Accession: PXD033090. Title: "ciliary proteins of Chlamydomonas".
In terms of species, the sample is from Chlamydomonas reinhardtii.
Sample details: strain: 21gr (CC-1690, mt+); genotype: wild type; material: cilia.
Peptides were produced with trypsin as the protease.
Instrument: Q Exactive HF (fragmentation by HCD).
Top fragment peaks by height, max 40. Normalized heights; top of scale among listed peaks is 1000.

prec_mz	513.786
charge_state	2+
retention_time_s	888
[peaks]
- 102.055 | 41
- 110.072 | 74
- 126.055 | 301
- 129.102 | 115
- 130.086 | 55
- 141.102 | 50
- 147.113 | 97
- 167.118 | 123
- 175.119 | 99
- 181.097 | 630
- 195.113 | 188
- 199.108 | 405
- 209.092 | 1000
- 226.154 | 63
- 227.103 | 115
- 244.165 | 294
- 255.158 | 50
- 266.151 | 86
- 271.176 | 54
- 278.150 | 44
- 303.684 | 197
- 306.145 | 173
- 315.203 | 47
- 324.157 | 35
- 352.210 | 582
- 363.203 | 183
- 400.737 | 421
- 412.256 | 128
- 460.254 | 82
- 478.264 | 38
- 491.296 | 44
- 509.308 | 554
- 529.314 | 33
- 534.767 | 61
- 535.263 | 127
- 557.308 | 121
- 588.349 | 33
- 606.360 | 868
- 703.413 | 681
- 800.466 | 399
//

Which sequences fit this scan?
  EPPPPPPAPK (secure, 99%)

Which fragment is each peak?
b2-H2O 209.092
y6 606.360
y7 703.413
y7^2 352.210
y5 509.308
y8^2 400.737
a2 199.108
y8 800.466
y2 244.165
y6^2 303.684
int(PP) 195.113
int(PPPA) 363.203
b3-H2O 306.145
y4 412.256
int(PP-CO) 167.118
int(PPPPPA) 557.308
y1-H2O 129.102
b2 227.103
y1 147.113
int(PPA) 266.151
int(PPPPA) 460.254
y2-H2O 226.154
y1-NH3 130.086
y5^2 255.158
y3 315.203
a1 102.055
b3 324.157

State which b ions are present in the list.
b2 and b3.

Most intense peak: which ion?
Peak m/z 209.092 -> b2-H2O: the first 2 residues (EP), charge 1+ after loss of water.

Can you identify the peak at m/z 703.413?
That peak, m/z 703.413, is y7: the last 7 residues (PPPPAPK), charge 1+.